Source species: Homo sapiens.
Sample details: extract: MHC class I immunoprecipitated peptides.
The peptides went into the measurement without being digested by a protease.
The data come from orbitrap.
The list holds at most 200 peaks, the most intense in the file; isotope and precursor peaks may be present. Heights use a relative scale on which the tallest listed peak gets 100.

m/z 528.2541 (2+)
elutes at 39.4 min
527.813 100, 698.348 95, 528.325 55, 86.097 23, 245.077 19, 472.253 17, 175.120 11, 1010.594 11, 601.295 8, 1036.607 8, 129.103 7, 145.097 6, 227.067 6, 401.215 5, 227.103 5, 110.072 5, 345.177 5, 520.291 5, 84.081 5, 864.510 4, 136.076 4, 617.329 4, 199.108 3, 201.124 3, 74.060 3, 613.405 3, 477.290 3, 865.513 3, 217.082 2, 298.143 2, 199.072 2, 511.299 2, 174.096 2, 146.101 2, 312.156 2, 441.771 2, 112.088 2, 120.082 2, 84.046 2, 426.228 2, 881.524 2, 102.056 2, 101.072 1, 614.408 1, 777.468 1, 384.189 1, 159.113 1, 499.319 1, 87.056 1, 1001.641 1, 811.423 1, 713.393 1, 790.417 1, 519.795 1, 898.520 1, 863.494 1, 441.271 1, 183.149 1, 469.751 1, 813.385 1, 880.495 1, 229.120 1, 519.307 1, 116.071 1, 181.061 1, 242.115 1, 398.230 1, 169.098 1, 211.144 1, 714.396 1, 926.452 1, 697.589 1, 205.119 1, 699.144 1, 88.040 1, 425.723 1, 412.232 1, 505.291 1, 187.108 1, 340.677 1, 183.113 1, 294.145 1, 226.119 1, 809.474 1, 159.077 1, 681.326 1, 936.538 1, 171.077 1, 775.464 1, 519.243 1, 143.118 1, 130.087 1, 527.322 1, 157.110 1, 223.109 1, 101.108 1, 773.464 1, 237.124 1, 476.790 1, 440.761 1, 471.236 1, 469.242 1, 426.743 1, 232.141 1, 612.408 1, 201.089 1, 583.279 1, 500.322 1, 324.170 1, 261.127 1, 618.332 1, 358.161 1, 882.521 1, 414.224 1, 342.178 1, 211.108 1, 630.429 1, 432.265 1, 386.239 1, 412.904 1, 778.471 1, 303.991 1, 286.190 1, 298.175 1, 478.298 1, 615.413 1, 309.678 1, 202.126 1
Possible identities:
  EDIPEAPER (secure)
Mods: none
Elemental formula: C44H70N12O18
Share of listed intensity explained: 42%
Backbone bonds with an ion: 7 of 8
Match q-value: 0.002
Taxon: Homo sapiens
Residues whose order the peaks leave open: P7-E8
Interpreted peaks:
m/z 175.120: y1
m/z 401.215: y3
m/z 472.253: y4
m/z 601.295: y5
m/z 698.348: y6
m/z 926.452: y8
m/z 245.077: b2
m/z 358.161: b3
m/z 157.110: y1-H2O
m/z 384.189: y3-NH3
m/z 583.279: y5-H2O
m/z 681.326: y6-NH3
m/z 227.067: b2-H2O
m/z 102.056: a1
m/z 217.082: a2
m/z 169.098: internal AP
m/z 183.149: internal IP-CO
m/z 199.108: internal PE-CO
m/z 201.089: internal EA
m/z 201.124: internal DI-CO
m/z 211.144: internal IP
m/z 227.103: internal PE
m/z 229.120: internal DI
m/z 298.143: internal PEA
m/z 84.046: imm(E-H2O)
m/z 86.097: imm(L/I)
m/z 88.040: imm(D)
m/z 112.088: imm(R-NH3)
m/z 202.126: internal DI-CO M+1